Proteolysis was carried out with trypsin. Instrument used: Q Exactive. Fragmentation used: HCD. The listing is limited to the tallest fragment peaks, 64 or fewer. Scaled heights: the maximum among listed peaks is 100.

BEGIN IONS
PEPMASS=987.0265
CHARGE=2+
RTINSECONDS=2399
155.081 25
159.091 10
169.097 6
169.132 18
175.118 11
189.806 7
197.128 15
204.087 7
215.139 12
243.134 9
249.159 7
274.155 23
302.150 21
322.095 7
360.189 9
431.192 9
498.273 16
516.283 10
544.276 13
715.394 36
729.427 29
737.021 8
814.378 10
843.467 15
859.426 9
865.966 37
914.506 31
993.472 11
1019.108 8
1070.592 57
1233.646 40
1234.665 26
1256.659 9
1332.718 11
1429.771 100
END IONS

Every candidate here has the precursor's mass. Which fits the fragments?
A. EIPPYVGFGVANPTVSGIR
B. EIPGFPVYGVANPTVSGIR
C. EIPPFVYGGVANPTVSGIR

Answer B: EIPGFPVYGVANPTVSGIR. b and y ions with a match: 7 for A, 12 for B and 7 for C.

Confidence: confident, 99%
Peak identities:
internal PG	155.081
internal PV-CO	169.132
y1	175.118
internal PV	197.128
a2	215.139
b2	243.134
internal PGF	302.150
internal PVY	360.189
internal PGFPV	498.273
a5	516.283
b5	544.276
y14^2+	715.394
y7	729.427
y8	843.467
y17^2+	865.966
y9	914.506
y11	1070.592
y12	1233.646
y13	1332.718
y14	1429.771